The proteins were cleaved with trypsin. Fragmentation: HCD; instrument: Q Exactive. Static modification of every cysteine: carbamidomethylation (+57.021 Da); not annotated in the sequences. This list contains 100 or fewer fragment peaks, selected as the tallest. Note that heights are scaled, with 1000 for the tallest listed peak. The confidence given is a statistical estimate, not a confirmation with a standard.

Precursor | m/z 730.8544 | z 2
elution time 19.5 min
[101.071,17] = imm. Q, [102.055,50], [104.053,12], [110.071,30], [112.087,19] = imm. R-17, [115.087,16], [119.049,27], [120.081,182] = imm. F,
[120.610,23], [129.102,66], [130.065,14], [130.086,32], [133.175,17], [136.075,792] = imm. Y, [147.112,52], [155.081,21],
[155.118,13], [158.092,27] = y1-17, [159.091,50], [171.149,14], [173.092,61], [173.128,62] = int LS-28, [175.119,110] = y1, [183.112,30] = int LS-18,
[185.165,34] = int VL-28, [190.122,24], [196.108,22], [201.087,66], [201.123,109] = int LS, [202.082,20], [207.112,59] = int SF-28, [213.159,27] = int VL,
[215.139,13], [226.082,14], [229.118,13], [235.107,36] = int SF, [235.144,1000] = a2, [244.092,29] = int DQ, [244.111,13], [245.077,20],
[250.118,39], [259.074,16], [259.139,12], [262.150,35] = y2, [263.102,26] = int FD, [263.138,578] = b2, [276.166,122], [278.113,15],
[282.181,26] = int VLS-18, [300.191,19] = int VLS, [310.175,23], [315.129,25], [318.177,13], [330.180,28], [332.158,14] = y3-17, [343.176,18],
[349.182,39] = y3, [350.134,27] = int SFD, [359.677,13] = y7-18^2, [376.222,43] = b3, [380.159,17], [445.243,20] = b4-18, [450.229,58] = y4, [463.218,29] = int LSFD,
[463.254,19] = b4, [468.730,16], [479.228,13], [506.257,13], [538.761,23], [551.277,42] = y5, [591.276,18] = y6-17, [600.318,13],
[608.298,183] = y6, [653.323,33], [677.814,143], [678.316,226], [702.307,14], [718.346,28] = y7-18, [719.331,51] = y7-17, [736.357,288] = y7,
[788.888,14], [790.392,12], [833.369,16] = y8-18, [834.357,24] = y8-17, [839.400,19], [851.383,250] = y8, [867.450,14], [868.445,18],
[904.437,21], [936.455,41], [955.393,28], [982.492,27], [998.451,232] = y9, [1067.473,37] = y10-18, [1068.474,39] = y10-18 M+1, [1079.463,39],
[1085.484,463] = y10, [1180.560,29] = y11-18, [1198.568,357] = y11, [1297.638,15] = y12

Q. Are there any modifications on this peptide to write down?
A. None.

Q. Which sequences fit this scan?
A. YVLSFDQGTTSSR
ID confidence: confident

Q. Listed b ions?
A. b2, b3 and b4.

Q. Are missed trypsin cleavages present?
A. No site was missed.

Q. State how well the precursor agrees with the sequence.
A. Error -0.1 ppm vs. calculated m/z 730.8544.